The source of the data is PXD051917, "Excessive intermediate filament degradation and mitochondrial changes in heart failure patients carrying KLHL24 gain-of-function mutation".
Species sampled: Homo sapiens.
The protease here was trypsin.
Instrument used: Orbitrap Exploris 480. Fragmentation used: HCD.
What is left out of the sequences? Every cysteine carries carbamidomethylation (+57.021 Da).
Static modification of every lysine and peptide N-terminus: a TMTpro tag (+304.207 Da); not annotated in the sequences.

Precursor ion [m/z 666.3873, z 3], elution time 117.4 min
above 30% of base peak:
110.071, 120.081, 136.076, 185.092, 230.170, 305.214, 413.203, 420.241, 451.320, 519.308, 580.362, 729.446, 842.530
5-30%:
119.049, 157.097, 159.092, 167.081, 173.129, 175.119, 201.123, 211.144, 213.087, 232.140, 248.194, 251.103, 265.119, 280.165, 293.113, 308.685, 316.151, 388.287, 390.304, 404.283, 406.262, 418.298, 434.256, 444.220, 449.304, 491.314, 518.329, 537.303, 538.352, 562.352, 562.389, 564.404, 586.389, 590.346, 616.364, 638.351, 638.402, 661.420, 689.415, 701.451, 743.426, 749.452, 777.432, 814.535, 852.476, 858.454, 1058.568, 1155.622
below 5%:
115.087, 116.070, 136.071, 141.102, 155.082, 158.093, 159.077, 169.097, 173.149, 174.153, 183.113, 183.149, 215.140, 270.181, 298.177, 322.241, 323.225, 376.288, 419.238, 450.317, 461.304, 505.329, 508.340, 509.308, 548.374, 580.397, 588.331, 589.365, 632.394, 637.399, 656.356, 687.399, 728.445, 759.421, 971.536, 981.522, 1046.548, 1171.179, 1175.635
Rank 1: DVPLLPSLDYEK
Reliability: confident, 99%
Not ruled out: -
Chemical formula: C80[13C]14H151N15[15N]4O27 | Matched intensity: 49% | Bonds covered: 11 of 11 | Protein: LisH domain-containing protein ARMC9 (ARMC9, Q7Z3E5) | Position in protein: 309-320 | Organism: Homo sapiens | Measured neutral mass: 1996.140 Da | Order not shown by the fragments: none
Peak annotations:
136.076	imm. Y
280.165	int LPS-H2O
298.177	int LPS
305.214	intact tag
316.151	int SLD
413.203	int PSLD
420.241	b1+
451.320	y1+
491.314	a2+
519.308	b2+
562.352	y2-H2O+
580.362	y2+
616.364	b3+
701.451	a4+
729.446	b4+
743.426	y3+
814.535	a5+
842.530	b5+
858.454	y4+
971.536	y5+
1058.568	y6+
1155.622	y7+
Looks chimeric with: EVGVYEALKDDSWLK (4+), giving y2+ 564.404, b3+ 590.346, b4+ 689.415, b5+ 852.476, b6+ 981.522